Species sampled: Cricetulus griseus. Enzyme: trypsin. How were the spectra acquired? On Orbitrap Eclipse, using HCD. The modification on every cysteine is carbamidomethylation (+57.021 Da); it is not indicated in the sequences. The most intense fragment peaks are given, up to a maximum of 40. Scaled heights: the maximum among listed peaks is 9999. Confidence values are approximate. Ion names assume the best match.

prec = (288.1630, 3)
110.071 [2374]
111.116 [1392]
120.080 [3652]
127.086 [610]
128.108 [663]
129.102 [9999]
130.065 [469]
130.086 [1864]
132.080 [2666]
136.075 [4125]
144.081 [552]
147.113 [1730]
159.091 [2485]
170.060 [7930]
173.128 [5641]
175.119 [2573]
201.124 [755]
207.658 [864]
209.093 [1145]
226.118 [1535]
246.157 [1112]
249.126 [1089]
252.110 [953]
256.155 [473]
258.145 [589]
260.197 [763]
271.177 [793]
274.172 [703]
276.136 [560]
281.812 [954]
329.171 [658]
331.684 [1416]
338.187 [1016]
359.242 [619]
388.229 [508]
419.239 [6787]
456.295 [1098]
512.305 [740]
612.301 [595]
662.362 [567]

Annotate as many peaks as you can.
175.119 [y(1)] | 419.239 [y(3)] | 274.172 [y(4)++] | 662.362 [y(5)] | 331.684 [y(5)++] | 388.229 [y(6)++] | 201.124 [b(2)] | 173.128 [a(2)] | 120.080 [F immonium]

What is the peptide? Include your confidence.
SIDKPFR
Estimated confidence: very high, 99%
Not ruled out: none

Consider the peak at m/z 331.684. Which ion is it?
Ion: y(5)++. m/z: 331.684. Corresponds to the last 5 residues (DKPFR), charge 2+.

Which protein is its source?
HBS1-like protein (Hbs1l, A0A8C2N341), residues 481 to 487.

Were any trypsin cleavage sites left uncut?
Missed cleavages: none.